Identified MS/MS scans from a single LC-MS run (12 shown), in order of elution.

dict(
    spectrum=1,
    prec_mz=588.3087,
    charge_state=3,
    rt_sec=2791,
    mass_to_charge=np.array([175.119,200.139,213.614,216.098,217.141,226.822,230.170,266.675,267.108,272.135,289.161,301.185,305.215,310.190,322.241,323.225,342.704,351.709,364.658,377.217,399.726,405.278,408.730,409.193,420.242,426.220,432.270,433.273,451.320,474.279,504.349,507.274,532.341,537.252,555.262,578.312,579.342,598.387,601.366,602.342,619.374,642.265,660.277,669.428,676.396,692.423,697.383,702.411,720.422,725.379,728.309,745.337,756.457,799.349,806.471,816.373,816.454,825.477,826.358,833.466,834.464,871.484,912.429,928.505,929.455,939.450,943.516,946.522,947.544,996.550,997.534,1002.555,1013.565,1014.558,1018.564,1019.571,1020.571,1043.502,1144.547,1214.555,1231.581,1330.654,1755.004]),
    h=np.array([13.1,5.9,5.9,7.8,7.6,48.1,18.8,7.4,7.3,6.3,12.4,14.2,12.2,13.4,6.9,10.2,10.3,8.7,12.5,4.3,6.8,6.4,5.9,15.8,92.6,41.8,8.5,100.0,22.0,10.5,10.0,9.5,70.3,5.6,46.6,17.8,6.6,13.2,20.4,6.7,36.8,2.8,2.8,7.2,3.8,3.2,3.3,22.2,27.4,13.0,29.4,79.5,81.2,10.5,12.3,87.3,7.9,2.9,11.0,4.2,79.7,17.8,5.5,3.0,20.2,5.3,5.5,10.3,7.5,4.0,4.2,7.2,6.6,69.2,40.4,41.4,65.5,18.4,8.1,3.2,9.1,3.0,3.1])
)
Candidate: (tmtpro)-QVSTNLAW(kyn)EHNR
Posterior probability: 90%
Modifications: a TMTpro tag on the N-terminus and oxidation to kynurenine on W8; Precursor error: -2.3 ppm; Bonds covered: 11 of 11; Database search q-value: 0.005
Assigned peaks:
| m/z | ion |
|---|---|
| 175.119 | y1 |
| 289.161 | y2 |
| 426.220 | y3 |
| 213.614 | y3++ |
| 555.262 | y4 |
| 745.337 | y5 |
| 816.373 | y6 |
| 929.455 | y7 |
| 1043.502 | y8 |
| 1144.547 | y9 |
| 1231.581 | y10 |
| 1330.654 | y11 |
| 433.273 | b1 |
| 532.341 | b2 |
| 619.374 | b3 |
| 720.422 | b4 |
| 834.464 | b5 |
| 947.544 | b6 |
| 272.135 | y2-NH3 |
| 409.193 | y3-NH3 |
| 537.252 | y4-H2O |
| 728.309 | y5-NH3 |
| 364.658 | y5-NH3++ |
| 799.349 | y6-NH3 |
| 912.429 | y7-NH3 |
| 1214.555 | y10-NH3 |
| 601.366 | b3-H2O |
| 602.342 | b3-NH3 |
| 702.411 | b4-H2O |
| 816.454 | b5-H2O |
| 405.278 | a1 |
| 504.349 | a2 |
| 692.423 | a4 |
| 806.471 | a5 |
| 216.098 | int(TN) |
| 267.108 | int(EH) |
| 305.215 | tag ion |

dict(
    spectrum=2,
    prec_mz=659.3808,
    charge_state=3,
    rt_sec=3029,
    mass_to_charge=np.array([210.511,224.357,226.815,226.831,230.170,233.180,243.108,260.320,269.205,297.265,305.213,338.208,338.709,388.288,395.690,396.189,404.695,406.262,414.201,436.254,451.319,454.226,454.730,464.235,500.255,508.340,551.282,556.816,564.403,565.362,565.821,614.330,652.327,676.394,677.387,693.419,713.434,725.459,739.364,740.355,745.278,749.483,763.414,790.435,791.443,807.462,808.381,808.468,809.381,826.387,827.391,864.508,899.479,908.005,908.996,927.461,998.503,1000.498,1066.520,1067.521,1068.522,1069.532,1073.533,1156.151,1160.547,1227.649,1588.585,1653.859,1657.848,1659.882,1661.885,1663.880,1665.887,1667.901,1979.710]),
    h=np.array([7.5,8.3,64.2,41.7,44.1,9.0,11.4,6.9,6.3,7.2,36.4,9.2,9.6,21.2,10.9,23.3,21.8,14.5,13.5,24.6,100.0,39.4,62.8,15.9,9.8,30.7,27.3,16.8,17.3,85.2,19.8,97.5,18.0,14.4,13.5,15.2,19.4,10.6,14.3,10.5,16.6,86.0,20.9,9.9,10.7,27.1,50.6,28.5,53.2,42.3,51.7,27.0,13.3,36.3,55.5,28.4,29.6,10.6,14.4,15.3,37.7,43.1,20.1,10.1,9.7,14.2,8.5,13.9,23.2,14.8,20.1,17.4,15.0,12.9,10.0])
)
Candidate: (tmtpro)-MDK(tmtpro)EN(deam)NALK(tmtpro)
Posterior probability: 99%
Modifications: a TMTpro tag on the N-terminus, a TMTpro tag on K3, deamidation on N5 and a TMTpro tag on K9; Precursor error: -1.2 ppm; Bonds covered: 6 of 8; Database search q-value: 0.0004
Assigned peaks:
| m/z | ion |
|---|---|
| 451.319 | y1 |
| 564.403 | y2 |
| 749.483 | y4 |
| 864.508 | y5 |
| 713.434 | y7++ |
| 436.254 | b1 |
| 551.282 | b2 |
| 556.816 | b4++ |
| 1227.649 | b5 |
| 614.330 | b5++ |
| 763.414 | b8++ |
| 414.201 | int(N(deam)NAL) |
| 305.213 | tag ion |

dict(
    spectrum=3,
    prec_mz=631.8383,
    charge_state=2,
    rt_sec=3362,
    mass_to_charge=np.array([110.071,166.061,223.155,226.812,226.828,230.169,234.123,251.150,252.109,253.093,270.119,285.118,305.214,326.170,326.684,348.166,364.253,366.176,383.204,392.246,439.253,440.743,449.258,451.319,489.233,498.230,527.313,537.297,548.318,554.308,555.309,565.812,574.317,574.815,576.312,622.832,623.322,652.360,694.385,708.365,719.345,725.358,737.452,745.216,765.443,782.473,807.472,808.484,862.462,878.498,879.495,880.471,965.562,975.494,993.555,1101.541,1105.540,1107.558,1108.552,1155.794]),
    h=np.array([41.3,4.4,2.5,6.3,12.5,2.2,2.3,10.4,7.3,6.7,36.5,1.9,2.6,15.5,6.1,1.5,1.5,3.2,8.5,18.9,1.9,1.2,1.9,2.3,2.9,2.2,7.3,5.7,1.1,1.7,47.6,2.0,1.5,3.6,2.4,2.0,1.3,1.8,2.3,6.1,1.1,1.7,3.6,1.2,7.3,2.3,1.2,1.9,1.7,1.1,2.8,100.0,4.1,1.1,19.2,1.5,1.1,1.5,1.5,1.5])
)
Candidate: (tmtpro)-SYPLDIHN
Posterior probability: 99%
Modifications: a TMTpro tag on the N-terminus; Precursor error: -0.5 ppm; Bonds covered: 7 of 7; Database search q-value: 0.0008
Assigned peaks:
| m/z | ion |
|---|---|
| 270.119 | y2 |
| 383.204 | y3 |
| 498.230 | y4 |
| 708.365 | y6 |
| 392.246 | b1 |
| 555.309 | b2 |
| 652.360 | b3 |
| 765.443 | b4 |
| 880.471 | b5 |
| 993.555 | b6 |
| 565.812 | b7++ |
| 252.109 | y2-H2O |
| 253.093 | y2-NH3 |
| 366.176 | y3-NH3 |
| 537.297 | b2-H2O |
| 862.462 | b5-H2O |
| 364.253 | a1 |
| 527.313 | a2 |
| 737.452 | a4 |
| 965.562 | a6 |
| 622.832 | precursor-H2O++ |
| 623.322 | precursor-NH3++ |
| 223.155 | int(IH-CO) |
| 251.150 | int(IH) |
| 326.170 | int(PLD) |
| 439.253 | int(PLDI) |
| 489.233 | int(YPLD) |
| 576.312 | int(PLDIH) |
| 110.071 | imm H |
| 305.214 | tag ion |

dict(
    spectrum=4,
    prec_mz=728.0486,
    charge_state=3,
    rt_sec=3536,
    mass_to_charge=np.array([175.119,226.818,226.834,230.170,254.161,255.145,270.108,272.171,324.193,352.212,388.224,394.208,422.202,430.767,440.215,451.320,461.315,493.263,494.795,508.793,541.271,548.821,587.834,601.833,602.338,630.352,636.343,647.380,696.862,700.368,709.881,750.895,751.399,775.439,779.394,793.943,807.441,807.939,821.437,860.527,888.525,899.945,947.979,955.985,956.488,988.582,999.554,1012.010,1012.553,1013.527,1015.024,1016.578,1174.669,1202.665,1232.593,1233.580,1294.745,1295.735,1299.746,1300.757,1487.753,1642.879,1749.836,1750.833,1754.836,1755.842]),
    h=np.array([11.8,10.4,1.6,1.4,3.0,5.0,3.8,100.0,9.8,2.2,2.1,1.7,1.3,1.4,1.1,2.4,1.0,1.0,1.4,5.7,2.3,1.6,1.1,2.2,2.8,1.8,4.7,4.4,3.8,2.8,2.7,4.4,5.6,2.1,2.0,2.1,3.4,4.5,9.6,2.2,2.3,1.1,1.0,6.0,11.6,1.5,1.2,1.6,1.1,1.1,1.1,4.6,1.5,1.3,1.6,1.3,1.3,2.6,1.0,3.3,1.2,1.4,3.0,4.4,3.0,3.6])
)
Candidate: (tmtpro)-RADQIQWS(-h2o)AGIEPGDPR
Posterior probability: 90%
Modifications: a TMTpro tag on the N-terminus and dehydration on S8; Precursor error: -0.5 ppm; Bonds covered: 11 of 16; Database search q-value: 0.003
Assigned peaks:
| m/z | ion |
|---|---|
| 175.119 | y1 |
| 272.171 | y2 |
| 541.271 | y5 |
| 461.315 | b1 |
| 647.380 | b3 |
| 324.193 | b3++ |
| 775.439 | b4 |
| 388.224 | b4++ |
| 888.525 | b5 |
| 1016.578 | b6 |
| 508.793 | b6++ |
| 1202.665 | b7 |
| 601.833 | b7++ |
| 636.343 | b8++ |
| 700.368 | b10++ |
| 821.437 | b12++ |
| 955.985 | b15++ |
| 254.161 | y2-H2O |
| 255.145 | y2-NH3 |
| 630.352 | b3-NH3 |
| 999.554 | b6-NH3 |
| 860.527 | a5 |
| 988.582 | a6 |
| 1174.669 | a7 |
| 270.108 | int(PGD) |
| 602.338 | b7++ iso1 |
| 956.488 | b15++ iso1 |

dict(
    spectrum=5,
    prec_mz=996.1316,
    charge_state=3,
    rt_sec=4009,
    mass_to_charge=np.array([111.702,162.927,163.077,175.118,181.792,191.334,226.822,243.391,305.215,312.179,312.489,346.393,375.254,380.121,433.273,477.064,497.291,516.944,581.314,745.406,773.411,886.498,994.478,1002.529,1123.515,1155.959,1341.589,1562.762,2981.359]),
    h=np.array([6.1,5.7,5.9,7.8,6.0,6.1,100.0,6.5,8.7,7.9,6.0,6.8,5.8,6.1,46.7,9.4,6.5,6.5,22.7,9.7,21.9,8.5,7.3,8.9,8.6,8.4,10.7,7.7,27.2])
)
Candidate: (tmtpro)-QPQDIDTM(ox)FTFSMEGNNQPTAHR with an M+1 precursor
Posterior probability: 85%
Runners-up: (tmtpro)-QPQDIDTMFTFSM(ox)EGNNQPTAHR with an M+1 precursor (5%)
Too few site-determining ions to place the modification firmly.
Modifications: a TMTpro tag on the N-terminus and oxidation on M8; Bonds covered: 9 of 22; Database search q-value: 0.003
Assigned peaks (first sequence):
| m/z | ion |
|---|---|
| 175.118 | y1 |
| 312.179 | y2 |
| 581.314 | y5 |
| 994.478 | y9 |
| 1123.515 | y10 |
| 1341.589 | y12 |
| 433.273 | b1 |
| 773.411 | b4 |
| 886.498 | b5 |
| 305.215 | tag ion |

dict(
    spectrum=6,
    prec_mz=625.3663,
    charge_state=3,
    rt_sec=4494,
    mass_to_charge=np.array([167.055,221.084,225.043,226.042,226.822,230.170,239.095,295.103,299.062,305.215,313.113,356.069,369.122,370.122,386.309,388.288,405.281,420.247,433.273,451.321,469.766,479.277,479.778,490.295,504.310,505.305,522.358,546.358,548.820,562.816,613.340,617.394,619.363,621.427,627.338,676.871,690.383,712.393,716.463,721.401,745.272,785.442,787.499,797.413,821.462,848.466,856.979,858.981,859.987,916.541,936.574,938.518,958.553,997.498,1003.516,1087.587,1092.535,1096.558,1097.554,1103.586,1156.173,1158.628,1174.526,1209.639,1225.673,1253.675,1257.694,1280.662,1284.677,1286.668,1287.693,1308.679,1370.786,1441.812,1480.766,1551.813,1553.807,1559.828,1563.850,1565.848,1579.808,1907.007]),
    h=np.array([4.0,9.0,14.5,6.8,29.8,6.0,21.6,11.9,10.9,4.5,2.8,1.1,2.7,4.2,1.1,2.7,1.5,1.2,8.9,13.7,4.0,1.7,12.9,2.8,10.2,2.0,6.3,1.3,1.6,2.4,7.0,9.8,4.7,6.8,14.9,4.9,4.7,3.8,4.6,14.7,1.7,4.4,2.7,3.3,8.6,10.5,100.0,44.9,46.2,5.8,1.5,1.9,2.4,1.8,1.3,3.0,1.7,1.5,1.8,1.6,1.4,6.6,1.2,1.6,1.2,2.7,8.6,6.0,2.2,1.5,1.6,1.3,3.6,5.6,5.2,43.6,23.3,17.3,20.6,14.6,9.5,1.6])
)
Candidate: (tmtpro)-QAIVAEVSEVAK(tmtpro) with a sodium ion in place of a proton (+21.982 Da) (unlocalised)
Posterior probability: 90%
Assigned peaks:
| m/z | ion |
|---|---|
| 451.321 | y1 |
| 522.358 | y2 |
| 621.427 | y3 |
| 936.574 | y6 |
| 1087.587 | y7 |
| 1158.628 | y8 |
| 1257.694 | y9 |
| 1370.786 | y10 |
| 1441.812 | y11 |
| 721.401 | y11++ |
| 433.273 | b1 |
| 504.310 | b2 |
| 617.394 | b3 |
| 716.463 | b4 |
| 787.499 | b5 |
| 938.518 | b6 |
| 1253.675 | b9 |
| 405.281 | a1 |
| 1225.673 | a9 |
| 619.363 | precursor-H2O+++ |
| 305.215 | tag ion |

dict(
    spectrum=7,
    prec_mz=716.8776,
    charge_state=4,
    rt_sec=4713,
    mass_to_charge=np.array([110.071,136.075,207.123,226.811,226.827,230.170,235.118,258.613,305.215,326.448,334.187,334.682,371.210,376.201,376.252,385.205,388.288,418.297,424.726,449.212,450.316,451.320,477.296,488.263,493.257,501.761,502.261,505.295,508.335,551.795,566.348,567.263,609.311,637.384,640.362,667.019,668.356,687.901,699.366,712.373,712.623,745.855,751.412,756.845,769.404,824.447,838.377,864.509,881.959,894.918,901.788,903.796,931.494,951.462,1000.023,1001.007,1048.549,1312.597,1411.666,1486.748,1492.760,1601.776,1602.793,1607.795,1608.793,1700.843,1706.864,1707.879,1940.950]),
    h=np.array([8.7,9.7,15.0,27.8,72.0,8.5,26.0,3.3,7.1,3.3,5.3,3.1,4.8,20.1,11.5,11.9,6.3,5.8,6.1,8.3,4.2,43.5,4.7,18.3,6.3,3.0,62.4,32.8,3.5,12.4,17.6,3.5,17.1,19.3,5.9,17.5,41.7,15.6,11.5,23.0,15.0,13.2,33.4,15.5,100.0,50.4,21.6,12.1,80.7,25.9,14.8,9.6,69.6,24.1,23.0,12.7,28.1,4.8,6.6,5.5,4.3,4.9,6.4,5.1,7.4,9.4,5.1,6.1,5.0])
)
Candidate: (tmtpro)-AEYTPHVDTGDYIIVLNADK(tmtpro) with a sodium ion in place of a proton (+21.982 Da) (unlocalised)
Posterior probability: 90%
Assigned peaks:
| m/z | ion |
|---|---|
| 451.320 | y1 |
| 566.348 | y2 |
| 637.384 | y3 |
| 864.509 | y5 |
| 824.447 | y12++ |
| 881.959 | y13++ |
| 931.494 | y14++ |
| 1000.023 | y15++ |
| 667.019 | y15+++ |
| 1048.549 | y16++ |
| 699.366 | y16+++ |
| 376.252 | b1 |
| 505.295 | b2 |
| 668.356 | b3 |
| 769.404 | b4 |
| 502.261 | b6++ |
| 551.795 | b7++ |
| 609.311 | b8++ |
| 756.845 | b11++ |
| 838.377 | b12++ |
| 894.918 | b13++ |
| 951.462 | b14++ |
| 1001.007 | b15++ |
| 493.257 | b6-H2O++ |
| 477.296 | a2 |
| 640.362 | a3 |
| 712.373 | precursor-H2O++++ |
| 712.623 | precursor-NH3++++ |
| 207.123 | int(PH-CO) |
| 235.118 | int(PH) |
| 334.187 | int(PHV) |
| 449.212 | int(PHVD) |
| 110.071 | imm H |
| 136.075 | imm Y |
| 305.215 | tag ion |

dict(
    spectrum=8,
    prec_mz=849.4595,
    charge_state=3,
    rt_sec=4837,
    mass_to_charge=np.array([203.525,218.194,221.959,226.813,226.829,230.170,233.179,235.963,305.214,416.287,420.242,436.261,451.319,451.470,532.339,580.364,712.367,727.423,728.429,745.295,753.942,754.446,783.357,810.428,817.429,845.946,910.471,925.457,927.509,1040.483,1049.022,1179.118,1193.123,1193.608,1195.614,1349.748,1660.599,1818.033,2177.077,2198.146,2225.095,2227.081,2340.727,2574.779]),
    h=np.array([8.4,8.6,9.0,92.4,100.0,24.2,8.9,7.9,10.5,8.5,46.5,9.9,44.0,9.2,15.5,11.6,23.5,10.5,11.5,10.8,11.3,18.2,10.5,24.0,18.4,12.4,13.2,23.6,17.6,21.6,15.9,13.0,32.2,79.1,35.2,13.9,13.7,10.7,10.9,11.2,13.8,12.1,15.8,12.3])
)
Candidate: (tmtpro)-DFGSVDN(deam)FK(tmtpro)AEFEK(tmtpro)
Posterior probability: 99%
Modifications: a TMTpro tag on the N-terminus, deamidation on N7, a TMTpro tag on K9 and a TMTpro tag on K14; Precursor error: +1.8 ppm; Bonds covered: 9 of 13; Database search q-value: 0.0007
Assigned peaks:
| m/z | ion |
|---|---|
| 451.319 | y1 |
| 580.364 | y2 |
| 727.423 | y3 |
| 927.509 | y5 |
| 753.942 | y7++ |
| 420.242 | b1 |
| 810.428 | b5 |
| 925.457 | b6 |
| 1040.483 | b7 |
| 845.946 | b10++ |
| 910.471 | b11++ |
| 305.214 | tag ion |
| 754.446 | y7++ iso1 |

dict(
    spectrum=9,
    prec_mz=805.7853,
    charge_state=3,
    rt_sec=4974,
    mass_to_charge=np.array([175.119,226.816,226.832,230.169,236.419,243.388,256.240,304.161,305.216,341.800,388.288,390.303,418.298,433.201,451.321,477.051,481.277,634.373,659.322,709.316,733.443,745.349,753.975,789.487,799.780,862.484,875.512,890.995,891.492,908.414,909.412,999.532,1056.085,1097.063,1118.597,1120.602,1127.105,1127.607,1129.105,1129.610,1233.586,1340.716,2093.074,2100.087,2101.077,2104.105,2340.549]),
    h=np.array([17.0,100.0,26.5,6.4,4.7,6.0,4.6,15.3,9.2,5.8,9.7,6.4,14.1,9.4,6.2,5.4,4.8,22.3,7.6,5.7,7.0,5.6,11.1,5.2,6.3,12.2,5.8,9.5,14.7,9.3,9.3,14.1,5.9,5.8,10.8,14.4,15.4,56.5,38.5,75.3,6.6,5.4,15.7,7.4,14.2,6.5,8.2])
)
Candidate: (tmtpro)-ITDVEVLK(tmtpro)AQFEEER with an M+1 precursor
Posterior probability: 99%
Modifications: a TMTpro tag on the N-terminus and a TMTpro tag on K8; Bonds covered: 11 of 14; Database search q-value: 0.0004
Assigned peaks:
| m/z | ion |
|---|---|
| 175.119 | y1 |
| 304.161 | y2 |
| 433.201 | y3 |
| 709.316 | y5 |
| 908.414 | y7 |
| 1340.716 | y8 |
| 890.995 | y12++ |
| 418.298 | b1 |
| 634.373 | b3 |
| 733.443 | b4 |
| 862.484 | b5 |
| 753.975 | b8++ |
| 789.487 | b9++ |
| 1056.085 | b13++ |
| 1120.602 | b14++ |
| 390.303 | a1 |
| 799.780 | precursor-NH3+++ |
| 305.216 | tag ion |
| 891.492 | y12++ iso1 |
| 909.412 | y7 iso1 |

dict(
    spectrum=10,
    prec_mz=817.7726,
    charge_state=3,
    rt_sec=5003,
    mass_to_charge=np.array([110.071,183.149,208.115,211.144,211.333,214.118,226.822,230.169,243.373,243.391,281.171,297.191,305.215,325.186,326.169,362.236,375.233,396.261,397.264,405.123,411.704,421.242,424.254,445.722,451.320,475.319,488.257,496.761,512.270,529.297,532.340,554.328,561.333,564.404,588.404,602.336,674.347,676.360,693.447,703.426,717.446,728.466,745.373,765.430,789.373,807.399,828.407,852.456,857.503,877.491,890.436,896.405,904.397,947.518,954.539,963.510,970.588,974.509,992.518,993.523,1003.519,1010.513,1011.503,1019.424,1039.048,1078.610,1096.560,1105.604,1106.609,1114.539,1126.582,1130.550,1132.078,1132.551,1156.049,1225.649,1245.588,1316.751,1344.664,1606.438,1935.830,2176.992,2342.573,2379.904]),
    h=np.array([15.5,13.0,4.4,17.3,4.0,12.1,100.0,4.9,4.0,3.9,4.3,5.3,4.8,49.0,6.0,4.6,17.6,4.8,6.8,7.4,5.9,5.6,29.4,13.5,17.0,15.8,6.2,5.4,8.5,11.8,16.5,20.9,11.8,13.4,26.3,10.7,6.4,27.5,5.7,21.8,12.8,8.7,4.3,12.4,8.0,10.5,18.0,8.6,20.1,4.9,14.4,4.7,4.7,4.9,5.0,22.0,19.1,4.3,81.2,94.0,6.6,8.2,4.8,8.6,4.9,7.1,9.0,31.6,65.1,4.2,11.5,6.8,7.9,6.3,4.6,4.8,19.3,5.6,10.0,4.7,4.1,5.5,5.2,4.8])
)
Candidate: (tmtpro)-NIPVELHVLLN(deam)DDAETPTR
Posterior probability: 90%
Modifications: a TMTpro tag on the N-terminus and deamidation on N11; Precursor error: -0.7 ppm; Bonds covered: 10 of 18; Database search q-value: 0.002
Assigned peaks:
| m/z | ion |
|---|---|
| 674.347 | y6 |
| 789.373 | y7 |
| 904.397 | y8 |
| 1019.424 | y9 |
| 1245.588 | y11 |
| 1344.664 | y12 |
| 532.340 | b2 |
| 728.466 | b4 |
| 857.503 | b5 |
| 970.588 | b6 |
| 554.328 | b7++ |
| 110.071 | imm H |
| 305.215 | tag ion |

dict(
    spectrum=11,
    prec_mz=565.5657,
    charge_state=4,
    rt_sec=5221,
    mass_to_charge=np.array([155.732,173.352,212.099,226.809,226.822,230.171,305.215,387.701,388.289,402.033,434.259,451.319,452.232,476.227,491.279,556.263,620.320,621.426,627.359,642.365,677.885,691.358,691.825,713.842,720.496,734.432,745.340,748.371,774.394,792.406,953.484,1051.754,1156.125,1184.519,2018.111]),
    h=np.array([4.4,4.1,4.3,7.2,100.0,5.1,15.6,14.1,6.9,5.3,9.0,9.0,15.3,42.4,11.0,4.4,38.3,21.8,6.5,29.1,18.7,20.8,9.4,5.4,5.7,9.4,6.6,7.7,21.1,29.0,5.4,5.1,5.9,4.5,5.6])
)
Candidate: (tmtpro)-EGEATLAPSLDLVGK(tmtpro)I with a calcium ion in place of two protons (+37.947 Da); the site is not settled
Posterior probability: 90%
Assigned peaks:
| m/z | ion |
|---|---|
| 621.426 | y3 |
| 720.496 | y4 |
| 642.365 | y9++ |
| 677.885 | y10++ |
| 734.432 | y11++ |
| 434.259 | b1 |
| 491.279 | b2 |
| 620.320 | b3 |
| 691.358 | b4 |
| 792.406 | b5 |
| 774.394 | b5-H2O |
| 305.215 | tag ion |

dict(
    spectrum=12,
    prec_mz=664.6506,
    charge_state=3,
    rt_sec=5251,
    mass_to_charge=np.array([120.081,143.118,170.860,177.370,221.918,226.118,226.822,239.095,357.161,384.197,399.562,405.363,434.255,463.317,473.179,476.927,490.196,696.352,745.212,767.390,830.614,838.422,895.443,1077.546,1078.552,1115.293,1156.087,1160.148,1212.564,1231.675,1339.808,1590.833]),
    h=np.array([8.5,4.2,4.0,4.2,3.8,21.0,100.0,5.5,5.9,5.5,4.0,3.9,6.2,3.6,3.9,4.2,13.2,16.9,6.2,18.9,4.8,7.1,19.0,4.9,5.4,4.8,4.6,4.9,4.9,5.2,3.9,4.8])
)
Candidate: (tmtpro)-EFDAAGISFPYPQMD
Posterior probability: 90%
Modifications: a TMTpro tag on the N-terminus; Precursor error: -0.4 ppm; Bonds covered: 6 of 14; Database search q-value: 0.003
Assigned peaks:
| m/z | ion |
|---|---|
| 490.196 | y4 |
| 434.255 | b1 |
| 696.352 | b3 |
| 767.390 | b4 |
| 838.422 | b5 |
| 895.443 | b6 |
| 1077.546 | b8-H2O |
| 357.161 | int(PQM) |
| 120.081 | imm F |
| 1078.552 | b8-H2O iso1 |

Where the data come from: Digestion was done with trypsin. Spectra from Orbitrap Fusion Lumos.